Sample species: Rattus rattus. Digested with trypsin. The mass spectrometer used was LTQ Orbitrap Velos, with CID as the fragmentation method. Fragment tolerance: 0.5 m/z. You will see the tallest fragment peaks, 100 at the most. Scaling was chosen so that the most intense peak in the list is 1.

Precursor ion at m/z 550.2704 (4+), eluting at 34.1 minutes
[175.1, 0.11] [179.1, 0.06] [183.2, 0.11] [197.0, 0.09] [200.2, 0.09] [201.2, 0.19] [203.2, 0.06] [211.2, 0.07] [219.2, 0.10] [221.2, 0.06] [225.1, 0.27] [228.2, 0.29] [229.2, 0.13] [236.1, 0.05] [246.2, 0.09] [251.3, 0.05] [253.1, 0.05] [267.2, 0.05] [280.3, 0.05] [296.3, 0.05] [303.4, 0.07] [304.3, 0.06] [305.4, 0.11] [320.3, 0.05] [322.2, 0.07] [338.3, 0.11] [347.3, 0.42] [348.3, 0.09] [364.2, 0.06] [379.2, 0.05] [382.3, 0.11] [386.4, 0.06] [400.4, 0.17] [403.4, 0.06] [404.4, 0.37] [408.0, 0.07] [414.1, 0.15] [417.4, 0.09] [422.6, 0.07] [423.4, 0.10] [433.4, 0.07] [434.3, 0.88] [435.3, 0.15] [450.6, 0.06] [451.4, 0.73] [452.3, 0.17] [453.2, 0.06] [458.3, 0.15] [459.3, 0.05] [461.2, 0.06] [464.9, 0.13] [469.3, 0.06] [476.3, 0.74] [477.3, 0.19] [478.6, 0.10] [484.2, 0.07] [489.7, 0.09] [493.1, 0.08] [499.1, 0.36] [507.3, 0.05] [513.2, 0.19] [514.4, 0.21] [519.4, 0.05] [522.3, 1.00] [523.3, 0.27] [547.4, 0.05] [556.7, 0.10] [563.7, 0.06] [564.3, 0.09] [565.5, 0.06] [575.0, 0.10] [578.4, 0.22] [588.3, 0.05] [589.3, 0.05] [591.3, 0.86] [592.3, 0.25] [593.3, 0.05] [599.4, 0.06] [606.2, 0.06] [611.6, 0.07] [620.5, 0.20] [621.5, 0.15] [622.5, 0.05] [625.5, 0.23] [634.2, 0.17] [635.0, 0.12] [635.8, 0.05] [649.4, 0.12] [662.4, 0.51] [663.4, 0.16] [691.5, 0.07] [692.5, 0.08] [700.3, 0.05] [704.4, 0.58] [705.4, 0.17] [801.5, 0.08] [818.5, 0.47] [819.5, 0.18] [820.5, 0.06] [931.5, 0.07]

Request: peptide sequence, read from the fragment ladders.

The precursor is at m/z 550.2704, its charge is 4+, and its neutral mass is 2197.052 Da.

Reading the y ions from the C-terminus, with water plus a proton (19.018) as the start:
y1 175.1: +156.1 = R
y2 246.2: +71.1 = A
y3 347.3: +101.1 = T
y4 476.3: +129.0 = E
y5 591.3: +115.0 = D
y6 704.4: +113.1 = L/I
y7 818.5: +114.1 = N
y8 931.5: +113.0 = L/I
Spacing between the final y ion and MH+: 1266.6 = an unresolved gap

Series: b; read from: N-terminus; start: a proton (1.007):
b1 434.3: +433.3 = E with the terminal +304.21
b2 547.4: +113.1 = L/I
b3 662.4: +115.0 = D

Joining the ladders at b 662.4 and y 931.5: 605.2 = an unresolved gap

Sequence with mass gaps: [iTRAQ8plex]-ELD<605.2>LNLDETAR. L is written for L/I.

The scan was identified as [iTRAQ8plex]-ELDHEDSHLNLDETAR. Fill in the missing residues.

- HEDSH: calculated 605.219, observed 605.2
The whole peptide comes to 2197.055 Da, against 2197.052 measured.

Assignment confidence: firm
Peak annotations: 175.1 y1, 246.2 y2, 347.3 y3, 476.3 y4, 591.3 y5, 704.4 y6, 818.5 y7, 931.5 y8, 578.4 y10^2, 434.3 b1, 547.4 b2, 662.4 b3, 400.4 b4^2, 464.9 b5^2, 522.3 b6^2, 499.1 b10^3, 228.2 y2-H2O, 458.3 y4-H2O, 625.5 b8-H2O^2, 519.4 a2, 435.3 b1 M+1, 477.3 y4 M+1, 592.3 y5 M+1, 663.4 b3 M+1, 705.4 y6 M+1, 819.5 y7 M+1